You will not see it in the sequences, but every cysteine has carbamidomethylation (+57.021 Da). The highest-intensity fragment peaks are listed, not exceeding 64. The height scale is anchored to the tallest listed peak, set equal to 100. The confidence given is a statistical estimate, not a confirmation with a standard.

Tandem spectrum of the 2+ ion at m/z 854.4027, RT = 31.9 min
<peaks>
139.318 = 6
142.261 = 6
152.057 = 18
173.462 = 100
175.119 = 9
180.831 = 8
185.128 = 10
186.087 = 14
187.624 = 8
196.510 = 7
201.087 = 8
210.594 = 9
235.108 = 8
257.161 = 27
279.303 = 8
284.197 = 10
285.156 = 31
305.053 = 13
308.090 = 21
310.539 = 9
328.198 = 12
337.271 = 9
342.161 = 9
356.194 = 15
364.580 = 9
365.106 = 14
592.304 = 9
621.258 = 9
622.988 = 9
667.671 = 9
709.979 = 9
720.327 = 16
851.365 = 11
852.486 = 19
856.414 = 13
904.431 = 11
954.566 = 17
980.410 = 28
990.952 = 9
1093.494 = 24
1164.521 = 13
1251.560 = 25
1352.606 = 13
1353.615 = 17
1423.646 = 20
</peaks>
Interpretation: AGGVATSALEMSQNSER 99%
PTMs: none; Molecular formula: C67H114N22O28S; Mass error: +0.9 ppm; Share of listed intensity explained: 40%; Termini: one end was not made by the enzyme
Peak assignments:
  175.119 y(1)
  186.087 b(3)
  257.161 a(4)
  285.156 b(4)
  328.198 a(5)
  356.194 b(5)
  720.327 y(6)
  851.365 y(7)
  980.410 y(8)
  1093.494 y(9)
  1164.521 y(10)
  1251.560 y(11)
  1352.606 y(12)
  1353.615 y(12) iso1
  1423.646 y(13)

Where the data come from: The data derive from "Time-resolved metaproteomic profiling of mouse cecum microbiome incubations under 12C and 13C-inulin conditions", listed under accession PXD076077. Digestion protease: trypsin. The mass spectrometer used was Orbitrap Fusion, with HCD as the fragmentation method.